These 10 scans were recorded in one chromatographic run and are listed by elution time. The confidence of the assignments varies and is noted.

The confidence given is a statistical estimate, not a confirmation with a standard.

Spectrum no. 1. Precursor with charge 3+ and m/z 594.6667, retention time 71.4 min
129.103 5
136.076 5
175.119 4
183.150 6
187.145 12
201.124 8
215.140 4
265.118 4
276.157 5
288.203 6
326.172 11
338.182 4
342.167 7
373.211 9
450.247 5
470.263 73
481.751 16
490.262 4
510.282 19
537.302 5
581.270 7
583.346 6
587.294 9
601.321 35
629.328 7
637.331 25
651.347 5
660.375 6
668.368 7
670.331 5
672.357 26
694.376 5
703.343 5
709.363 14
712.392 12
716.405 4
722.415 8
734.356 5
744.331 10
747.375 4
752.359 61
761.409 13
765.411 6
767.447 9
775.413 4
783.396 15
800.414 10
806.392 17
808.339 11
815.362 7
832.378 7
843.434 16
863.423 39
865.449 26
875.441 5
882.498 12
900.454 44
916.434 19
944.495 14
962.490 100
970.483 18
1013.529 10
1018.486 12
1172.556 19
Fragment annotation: y(2) (276.157), y(5) (601.321), y(6) (672.357), y(7) (800.414), y(8)²⁺ (450.247), y(9) (1013.529), b(2) (215.140), b(8) (882.498), y(1)-H2O (129.103), y(7)-NH3 (783.396), y(14)-NH3²⁺ (775.413), b(3)-NH3 (326.172), a(2) (187.145)
Call: TIQKPSINVQAPIDEK isolated at M+1
Assignment confidence: 90%

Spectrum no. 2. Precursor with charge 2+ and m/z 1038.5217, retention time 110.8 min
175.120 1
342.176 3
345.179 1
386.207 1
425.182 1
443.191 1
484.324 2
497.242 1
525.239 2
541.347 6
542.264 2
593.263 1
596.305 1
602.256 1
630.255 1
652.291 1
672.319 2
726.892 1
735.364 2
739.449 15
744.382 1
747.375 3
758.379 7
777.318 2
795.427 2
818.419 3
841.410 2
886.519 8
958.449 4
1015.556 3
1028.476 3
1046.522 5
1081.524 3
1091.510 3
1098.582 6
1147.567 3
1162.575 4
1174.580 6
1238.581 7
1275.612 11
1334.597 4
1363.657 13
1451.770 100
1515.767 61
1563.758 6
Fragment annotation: y(1) (175.120), y(5) (541.347), y(7) (739.449), y(8) (886.519), y(9) (1015.556), y(13) (1515.767), y(13)²⁺ (758.379), y(13)-CH4SO (1451.770), b(5)-H2O (443.191), b(6)-H2O (542.264), int(PQQM(+15.99)E) (630.255)
Call: ASQSSVPQQM(+15.99)EFPTPLGVR isolated at M+1
Assignment confidence: 90%

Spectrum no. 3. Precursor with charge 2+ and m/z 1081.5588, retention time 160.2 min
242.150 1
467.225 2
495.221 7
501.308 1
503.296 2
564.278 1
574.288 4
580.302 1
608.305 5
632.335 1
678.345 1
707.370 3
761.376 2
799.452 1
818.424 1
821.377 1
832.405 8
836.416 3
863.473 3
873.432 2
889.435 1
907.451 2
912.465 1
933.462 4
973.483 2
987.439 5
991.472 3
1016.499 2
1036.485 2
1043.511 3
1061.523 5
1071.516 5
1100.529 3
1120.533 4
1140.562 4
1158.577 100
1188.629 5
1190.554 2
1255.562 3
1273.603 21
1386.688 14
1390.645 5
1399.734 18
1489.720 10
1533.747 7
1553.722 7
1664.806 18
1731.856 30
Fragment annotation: y(4) (503.296), y(5) (632.335), y(6) (761.376), y(8) (933.462), y(9) (1061.523), y(10) (1158.577), y(11) (1273.603), y(12) (1386.688), y(13) (1533.747), y(15) (1731.856), b(2) (242.150), y(9)-H2O (1043.511), y(10)-H2O (1140.562), int(PTFLD) (574.288)
Call: LQSTPTFLDPQTAEESLQR isolated at M+1
Assignment confidence: 90%

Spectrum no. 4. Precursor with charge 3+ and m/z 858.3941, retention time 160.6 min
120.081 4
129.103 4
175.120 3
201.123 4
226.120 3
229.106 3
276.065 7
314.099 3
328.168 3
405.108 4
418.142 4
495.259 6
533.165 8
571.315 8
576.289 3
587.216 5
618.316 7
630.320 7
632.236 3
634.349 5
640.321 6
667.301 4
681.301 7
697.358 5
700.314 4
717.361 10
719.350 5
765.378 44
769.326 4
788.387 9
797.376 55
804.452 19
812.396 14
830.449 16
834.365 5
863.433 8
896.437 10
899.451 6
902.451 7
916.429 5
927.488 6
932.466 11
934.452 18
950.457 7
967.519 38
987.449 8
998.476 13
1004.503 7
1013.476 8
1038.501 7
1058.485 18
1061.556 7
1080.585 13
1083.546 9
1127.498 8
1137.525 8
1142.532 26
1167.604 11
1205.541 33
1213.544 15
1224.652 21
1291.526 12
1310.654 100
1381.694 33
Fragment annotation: y(9) (1058.485), y(10) (1205.541), y(12)²⁺ (700.314), y(14)²⁺ (797.376), b(2) (276.065), b(3) (405.108), b(4) (533.165), b(5) (632.236), b(21)²⁺ (1213.544), y(1)-H2O (129.103), y(14)-CH4SO²⁺ (765.378), Imm-F (120.081)
Call: DC(+57.02)EQVTVFPPGHFYLSTM(+15.99)NEGK isolated at M+1
Assignment confidence: 80%

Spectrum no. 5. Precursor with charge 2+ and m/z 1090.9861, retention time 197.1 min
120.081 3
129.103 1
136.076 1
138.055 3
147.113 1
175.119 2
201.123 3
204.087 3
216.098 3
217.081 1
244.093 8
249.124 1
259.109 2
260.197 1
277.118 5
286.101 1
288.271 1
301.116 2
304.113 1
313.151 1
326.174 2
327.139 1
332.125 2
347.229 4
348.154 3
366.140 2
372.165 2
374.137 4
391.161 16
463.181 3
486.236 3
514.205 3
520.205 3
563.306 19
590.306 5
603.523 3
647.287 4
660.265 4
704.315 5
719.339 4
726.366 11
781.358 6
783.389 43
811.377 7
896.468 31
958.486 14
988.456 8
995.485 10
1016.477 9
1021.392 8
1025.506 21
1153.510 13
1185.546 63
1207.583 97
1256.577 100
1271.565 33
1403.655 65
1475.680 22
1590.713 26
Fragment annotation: y(1) (147.113), y(2) (260.197), y(3) (347.229), y(5) (563.306), y(6) (726.366), y(7) (783.389), y(8) (896.468), y(9) (1025.506), y(10) (1185.546), y(11) (1256.577), y(12) (1403.655), b(2) (244.093), b(3) (391.161), b(4) (520.205), y(1)-H2O (129.103), b(3)-NH3 (374.137), a(2) (216.098), int(SL) (201.123), int(SE) (217.081), int(EF-CO) (249.124), int(EF-H2O) (259.109), int(EF) (277.118), int(SES) (304.113), int(FEA) (348.154), int(FEAD) (463.181), Imm-F (120.081), Imm-Y (136.076)
Call: NEFEADAFAC(+57.02)ELGYSESLK isolated at M+1
Assignment confidence: 99%

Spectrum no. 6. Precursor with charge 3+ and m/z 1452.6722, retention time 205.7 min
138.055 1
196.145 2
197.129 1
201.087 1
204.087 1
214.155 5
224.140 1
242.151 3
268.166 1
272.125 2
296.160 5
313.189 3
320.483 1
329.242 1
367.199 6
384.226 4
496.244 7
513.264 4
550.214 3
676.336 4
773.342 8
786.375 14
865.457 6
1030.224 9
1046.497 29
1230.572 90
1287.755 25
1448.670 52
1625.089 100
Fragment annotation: y(7) (786.375), y(9) (1046.497), y(11) (1230.572), y(13) (1448.670), b(2) (242.151), b(3) (313.189), b(4) (384.226), b(5) (513.264), b(6) (676.336), b(2)-H2O (224.140), b(3)-NH3 (296.160), b(4)-NH3 (367.199), b(5)-NH3 (496.244), b(7)-H2O (773.342), a(2) (214.155), int(AE) (201.087), int(PGI) (268.166), int(AAE) (272.125)
Call: QIAAEYDVTDGPNDQGEMYTRPGILGDAFPSPYPNEEAAR isolated at M+1
Assignment confidence: 55%

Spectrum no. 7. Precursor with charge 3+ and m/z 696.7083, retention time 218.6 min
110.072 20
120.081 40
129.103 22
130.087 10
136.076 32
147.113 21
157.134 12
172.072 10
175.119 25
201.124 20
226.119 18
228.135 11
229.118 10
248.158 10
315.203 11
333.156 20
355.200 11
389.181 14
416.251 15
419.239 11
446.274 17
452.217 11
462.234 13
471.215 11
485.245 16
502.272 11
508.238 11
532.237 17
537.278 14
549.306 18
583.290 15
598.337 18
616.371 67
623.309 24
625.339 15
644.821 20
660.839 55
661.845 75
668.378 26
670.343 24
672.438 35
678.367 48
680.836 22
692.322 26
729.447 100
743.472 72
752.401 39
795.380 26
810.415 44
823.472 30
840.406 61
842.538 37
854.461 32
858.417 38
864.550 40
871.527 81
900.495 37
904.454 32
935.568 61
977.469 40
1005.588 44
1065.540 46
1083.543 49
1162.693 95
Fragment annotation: y(1) (147.113), y(3) (315.203), y(4) (416.251), y(6) (616.371), y(7) (729.447), y(8) (842.538), y(9) (1005.588), b(2) (172.072), y(1)-H2O (129.103), y(1)-NH3 (130.087), Imm-Y (136.076)
Call: GNVTGEGLEPQYLISLTAPK isolated at M+1
Assignment confidence: 90%

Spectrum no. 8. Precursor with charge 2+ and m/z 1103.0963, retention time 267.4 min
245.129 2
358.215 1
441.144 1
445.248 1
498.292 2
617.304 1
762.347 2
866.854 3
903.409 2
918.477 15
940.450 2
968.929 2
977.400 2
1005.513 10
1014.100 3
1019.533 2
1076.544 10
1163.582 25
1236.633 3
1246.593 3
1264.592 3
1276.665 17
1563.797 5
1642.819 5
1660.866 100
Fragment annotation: y(8) (918.477), y(9) (1005.513), y(10) (1076.544), y(11) (1163.582), y(12) (1276.665), y(16) (1660.866), int(PF) (245.129), int(PFL) (358.215), int(SPFL) (445.248), int(PSSLL) (498.292)
Call: VSPFLPSSLLSASPSNAFQVR isolated at M+1
Assignment confidence: 90%

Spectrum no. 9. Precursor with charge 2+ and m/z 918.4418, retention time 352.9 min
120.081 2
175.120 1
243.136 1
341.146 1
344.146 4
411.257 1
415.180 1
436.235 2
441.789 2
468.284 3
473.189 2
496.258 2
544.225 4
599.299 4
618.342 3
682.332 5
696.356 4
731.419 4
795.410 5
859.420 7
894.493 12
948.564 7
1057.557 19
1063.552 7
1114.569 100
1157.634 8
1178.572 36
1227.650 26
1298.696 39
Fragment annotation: y(1) (175.120), y(3) (436.235), y(4) (599.299), y(6) (859.420), y(9) (1178.572), b(3) (344.146), b(4) (473.189), b(5) (544.225), y(5)-CH4SO (682.332), y(7)-CH4SO (894.493), y(8)-CH4SO (1057.557), y(9)-CH4SO (1114.569), y(11)-CH4SO (1298.696), Imm-F (120.081)
Call: DDLEALGYVLM(+15.99)YFNR isolated at M+1
Assignment confidence: 99%

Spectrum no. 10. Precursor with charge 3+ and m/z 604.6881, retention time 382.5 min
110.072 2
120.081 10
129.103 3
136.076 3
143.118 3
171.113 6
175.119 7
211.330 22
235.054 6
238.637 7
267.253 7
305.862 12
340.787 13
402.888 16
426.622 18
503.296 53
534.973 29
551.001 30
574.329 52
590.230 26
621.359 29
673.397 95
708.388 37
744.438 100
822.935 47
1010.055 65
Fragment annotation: y(1) (175.119), y(4) (503.296), y(5) (574.329), y(6) (673.397), y(7) (744.438), b(7) (708.388), int(VA-CO) (143.118), int(VA) (171.113), int(PPDVVL) (621.359), Imm-F (120.081)
Call: LSPPDVVLFVAVASQLR isolated at M+1
Assignment confidence: 90%

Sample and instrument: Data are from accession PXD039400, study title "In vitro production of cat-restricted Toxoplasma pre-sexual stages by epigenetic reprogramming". The study covers Homo sapiens and Toxoplasma gondii RH. enzyme=trypsin. MS used: Q Exactive HF.